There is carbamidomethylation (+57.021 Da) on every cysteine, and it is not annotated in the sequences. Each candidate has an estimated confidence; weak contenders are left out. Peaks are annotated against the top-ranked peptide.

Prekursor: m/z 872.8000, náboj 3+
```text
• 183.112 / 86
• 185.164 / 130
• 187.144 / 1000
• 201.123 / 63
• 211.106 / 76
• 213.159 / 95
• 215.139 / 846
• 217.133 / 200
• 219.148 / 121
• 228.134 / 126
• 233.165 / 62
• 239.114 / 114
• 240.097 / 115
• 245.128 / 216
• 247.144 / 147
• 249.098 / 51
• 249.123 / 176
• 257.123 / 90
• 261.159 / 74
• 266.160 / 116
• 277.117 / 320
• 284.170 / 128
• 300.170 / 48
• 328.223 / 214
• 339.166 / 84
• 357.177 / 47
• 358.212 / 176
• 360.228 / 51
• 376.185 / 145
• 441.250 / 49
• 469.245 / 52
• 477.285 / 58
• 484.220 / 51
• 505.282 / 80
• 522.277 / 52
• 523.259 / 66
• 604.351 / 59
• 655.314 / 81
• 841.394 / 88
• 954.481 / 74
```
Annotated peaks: 187.144 (a2), 215.139 (b2), 277.117 (int FE), 245.128 (int PF), 328.223 (b3), 217.133 (int PF-CO), 358.212 (int PFL), 249.123 (int FE-CO), 247.144 (int VF), 376.185 (int VFE), 185.164 (int LV-CO), 284.170 (y2), 228.134 (int VQ), 219.148 (int VF-CO), 266.160 (y2-H2O), 213.159 (int LV), 257.123 (int QQ), 841.394 (y6), 339.166 (int EVQ-H2O), 655.314 (y5), 505.282 (int PFLF), 954.481 (y7), 261.159 (int FL), 523.259 (y4-NH3), 233.165 (int FL-CO), 604.351 (int PFLFV), 522.277 (y4-H2O), 360.228 (int LVF), 300.170 (int LW), 357.177 (int EVQ)
Interpretation: TLLVFEVQQPFLFVLWDQQHK with an M+1 precursor
Probability: 30%
Runners-up: TLLVFEVQ[Deamidated]QPFLFVLWDQQHK (confidence 30%); TLLVFEVQQ[Deamidated]PFLFVLWDQQHK (confidence 25%)
Protein's organism: Homo sapiens
Observed mass: 2615.378 Da (M+1 peak)

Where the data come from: Organism(s): Homo sapiens. Sample conditions: material: urinary exosomes. Proteins were subjected to digestion with trypsin. Fragmentation was done with HCD.